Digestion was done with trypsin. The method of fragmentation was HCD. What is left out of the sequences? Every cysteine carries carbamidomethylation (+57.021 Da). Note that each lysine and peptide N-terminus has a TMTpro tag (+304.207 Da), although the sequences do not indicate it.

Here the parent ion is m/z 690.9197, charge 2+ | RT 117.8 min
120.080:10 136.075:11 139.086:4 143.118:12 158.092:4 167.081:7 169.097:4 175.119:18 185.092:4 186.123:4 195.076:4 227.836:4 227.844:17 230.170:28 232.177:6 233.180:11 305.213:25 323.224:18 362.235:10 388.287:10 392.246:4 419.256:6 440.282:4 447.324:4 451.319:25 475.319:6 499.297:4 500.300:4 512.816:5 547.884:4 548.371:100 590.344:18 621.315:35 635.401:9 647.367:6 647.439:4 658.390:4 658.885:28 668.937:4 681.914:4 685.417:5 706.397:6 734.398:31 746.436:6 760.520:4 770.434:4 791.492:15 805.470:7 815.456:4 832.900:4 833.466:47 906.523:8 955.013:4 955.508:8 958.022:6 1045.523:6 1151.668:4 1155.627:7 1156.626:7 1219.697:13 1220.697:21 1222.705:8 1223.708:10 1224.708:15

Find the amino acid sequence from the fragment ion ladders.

The 2+ precursor at m/z 690.9197 corresponds to a neutral mass of 1379.825 Da.

Stepping through the y ions from the C-terminus, beginning from water plus a proton (19.018):
y1 451.319: +432.301 = K(+304.21)
y2 548.371: +97.052 = P
y3 647.439: +99.068 = V
y4 760.520: +113.081 = L/I
Remainder from the last y ion to MH+: 620.31 = a gap (residues unknown)

b series (read from the N-terminus; start 1.007, a proton):
b1 419.256: +418.249 = N with the terminal +304.21
b3 621.315: +202.059 = a gap that fits A + M, or D + S (order open)
b4 734.398: +113.083 = L/I
b5 833.466: +99.068 = V
Step from the last b ion to MH+ less water: 529.36 = a gap that fits K(+304.21) + P (order open)

Partial sequence: N<202.059>LVPK. Read L as L or I.

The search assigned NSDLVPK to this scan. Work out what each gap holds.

202.059: SD, 202.059 by calculation
Its calculated mass is 1379.827 Da, and the precursor gives 1379.825.

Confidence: probable, 95%
Explained peaks: intact tag at 305.21, b1 at 419.26, y1 at 451.32, y2 at 548.37, b3 at 621.32, y3 at 647.44, precursor-H2O 2+ at 681.91, b4 at 734.40, y4 at 760.52, a5 at 805.47, b5-H2O at 815.46, b5 at 833.47